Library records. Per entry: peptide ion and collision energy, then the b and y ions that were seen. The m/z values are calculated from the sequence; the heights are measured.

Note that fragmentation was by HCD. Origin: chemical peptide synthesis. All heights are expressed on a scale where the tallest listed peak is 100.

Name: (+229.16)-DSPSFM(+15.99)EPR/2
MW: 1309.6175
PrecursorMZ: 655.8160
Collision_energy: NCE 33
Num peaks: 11
175.1190 8 y1
272.1717 100 y2
345.1971 27 b1
401.2143 2 y3
432.2292 16 b2
616.3140 7 b4
763.3824 9 b5
879.4029 4 y7
910.4178 3 b6
966.4349 5 y8
1039.4603 11 b7

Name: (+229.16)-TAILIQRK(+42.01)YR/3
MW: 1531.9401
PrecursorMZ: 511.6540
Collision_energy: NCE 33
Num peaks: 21
175.1190 38 y1
254.6475 1 y3²⁺
331.2179 7 b1
332.6981 3 y4²⁺
338.1823 10 y2
396.7274 4 y5²⁺
402.2550 32 b2
453.2694 3 y6²⁺
508.2878 20 y3
509.8115 4 y7²⁺
513.3371 17 b7²⁺
515.3391 100 b3
566.3535 5 y8²⁺
598.3898 17 b8²⁺
601.8720 15 y9²⁺
628.4232 82 b4
679.9215 27 b9²⁺
741.5072 11 b5
792.4475 1 y5
869.5658 1 b6
1025.6669 1 b7

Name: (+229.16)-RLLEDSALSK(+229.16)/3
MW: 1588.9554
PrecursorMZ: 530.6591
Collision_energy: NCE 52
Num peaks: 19
193.6393 39 b1²⁺
232.1575 2 y2²⁺
250.1813 8 b2²⁺
306.7234 7 b3²⁺
371.2447 21 b4²⁺
376.2757 44 y1
386.2713 24 b1
428.7581 100 b5²⁺
463.3078 97 y2
472.2741 17 b6²⁺
499.3554 7 b2
576.3918 18 y3
612.4395 4 b3
647.4290 6 y4
734.4610 3 y5
741.4821 11 b4
856.5090 37 b5
943.5410 10 b6
1014.5781 4 b7

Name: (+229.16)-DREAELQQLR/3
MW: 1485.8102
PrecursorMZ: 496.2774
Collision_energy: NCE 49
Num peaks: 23
175.1190 100 y1
251.1528 31 b2²⁺
288.2030 16 y2
315.6741 17 b3²⁺
345.1971 27 b1
351.1926 15 b4²⁺
415.7139 69 b5²⁺
416.2616 7 y3
472.2560 11 b6²⁺
501.2982 2 b2
536.2852 9 b7²⁺
544.3202 12 y4
571.8174 2 y9²⁺
600.3145 1 b8²⁺
630.3409 1 b3
657.4042 9 y5
701.3780 1 b4
786.4468 4 y6
830.4205 8 b5
857.4839 4 y7
943.5046 2 b6
986.5266 3 y8
1071.5632 1 b7

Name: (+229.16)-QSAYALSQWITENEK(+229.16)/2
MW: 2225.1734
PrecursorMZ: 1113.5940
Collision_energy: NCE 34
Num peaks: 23
358.2288 76 b1
376.2757 79 y1
445.2608 48 b2
505.3183 31 y2
516.2979 79 b3
619.3613 62 y3
679.3613 83 b4
748.4039 31 y4
750.3984 100 b5
849.4515 83 y5
863.4824 76 b6
950.5145 28 b7
962.5356 41 y6
1078.5730 34 b8
1148.6149 31 y7
1264.6523 17 b9
1276.6735 14 y8
1363.7056 24 y9
1377.7365 17 b10
1476.7896 10 y10
1478.7841 3 b11
1547.8267 7 y11
1710.8900 3 y12

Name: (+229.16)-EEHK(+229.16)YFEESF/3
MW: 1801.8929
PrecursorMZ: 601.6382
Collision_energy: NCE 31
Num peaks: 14
166.0863 46 y1
253.1183 30 y2
313.1608 14 b3²⁺
359.2128 5 b1
382.1609 1 y3
488.2554 15 b2
491.7897 77 b4²⁺
573.3214 68 b5²⁺
625.3143 5 b3
646.8556 61 b6²⁺
711.3769 100 b7²⁺
775.8982 97 b8²⁺
819.4142 28 b9²⁺
1178.5931 2 y7